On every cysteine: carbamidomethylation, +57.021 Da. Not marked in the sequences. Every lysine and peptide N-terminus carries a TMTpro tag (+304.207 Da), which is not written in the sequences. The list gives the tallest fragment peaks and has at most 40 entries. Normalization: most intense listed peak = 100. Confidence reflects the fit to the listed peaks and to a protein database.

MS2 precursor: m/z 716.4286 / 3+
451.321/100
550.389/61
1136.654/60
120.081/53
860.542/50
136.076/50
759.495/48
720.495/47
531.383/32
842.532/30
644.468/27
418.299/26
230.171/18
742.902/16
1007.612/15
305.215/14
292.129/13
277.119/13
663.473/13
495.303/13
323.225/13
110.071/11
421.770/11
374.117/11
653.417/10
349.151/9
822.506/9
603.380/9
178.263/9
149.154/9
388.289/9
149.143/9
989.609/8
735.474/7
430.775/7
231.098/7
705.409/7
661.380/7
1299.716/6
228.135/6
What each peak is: y1+ +K (451.321), y2+ +V (550.389), y3+ +L (663.473), y4+ +G (720.495), b1+ +L (418.299), b2+ +L (531.383), b3+ +L (644.468), b4+ +D (759.495), b5+ +T (860.542), b6+ +F (1007.612), b7+ +E (1136.654), b8+ +Y (1299.716), b5-H2O+ (842.532), b6-H2O+ (989.609), FE internal (277.119), YQ internal (292.129), YQG internal (349.151), imm(F) (120.081), imm(Y) (136.076), tag ion (305.215)
Candidates, best first: {"LLLDTFEYQGLVK": "99%"}
Elemental formula: C89[13C]14H165N17[15N]4O27; Monoisotopic mass: 2146.2535 Da; Precursor error: +4.9 ppm; Matched intensity: 77%; Bonds covered: 12 of 12; Protein match: Centromere protein V (Cenpv, Q9CXS4); Position in protein: 112-124; Organism: Mus musculus; Residues whose order the peaks leave open: none

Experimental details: Derived from Mus musculus. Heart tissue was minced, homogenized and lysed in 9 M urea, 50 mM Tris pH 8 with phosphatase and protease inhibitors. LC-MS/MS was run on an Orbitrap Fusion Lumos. The sample: material: heart. Digestion was done with trypsin. Acquisition: HCD on Orbitrap Fusion Lumos.